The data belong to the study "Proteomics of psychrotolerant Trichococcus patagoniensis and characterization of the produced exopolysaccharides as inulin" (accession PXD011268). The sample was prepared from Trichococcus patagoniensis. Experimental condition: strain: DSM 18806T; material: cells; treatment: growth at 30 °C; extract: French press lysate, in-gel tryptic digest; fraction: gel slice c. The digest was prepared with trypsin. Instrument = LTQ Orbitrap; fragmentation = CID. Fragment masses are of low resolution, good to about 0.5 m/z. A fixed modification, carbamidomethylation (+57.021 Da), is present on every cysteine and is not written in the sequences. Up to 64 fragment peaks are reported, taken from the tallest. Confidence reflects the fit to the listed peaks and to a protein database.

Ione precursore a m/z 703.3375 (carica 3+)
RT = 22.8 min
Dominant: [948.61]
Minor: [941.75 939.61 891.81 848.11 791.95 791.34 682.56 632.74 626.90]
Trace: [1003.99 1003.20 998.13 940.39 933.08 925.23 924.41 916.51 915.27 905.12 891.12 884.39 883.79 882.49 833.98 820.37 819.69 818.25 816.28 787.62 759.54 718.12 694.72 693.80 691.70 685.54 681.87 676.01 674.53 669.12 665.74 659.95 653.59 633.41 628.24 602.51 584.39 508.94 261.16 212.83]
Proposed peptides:
1. LVNSLM(+15.99)ENGYIDRNPDNK (99%)
Chemical formula: C88H142N26O32S | Share of listed intensity explained: 66% | Bonds covered: 8 of 17 | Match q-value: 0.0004 | Protein match: Glycerol operon regulatory protein (C8U37_10381, A0A2T5IPE4) | Protein positions: 53-70 | Taxon: Trichococcus patagoniensis
Assigned peaks:
y_16^3+	632.74
y_17^3+	665.74
y_12^2+	718.12
y_13^2+	791.34
b_14^2+	818.25
y_14^2+	848.11
y_15^2+	891.81
b_16^2+	924.41
y_16-H2O^2+	939.61
y_16^2+	948.61
y_17^2+	998.13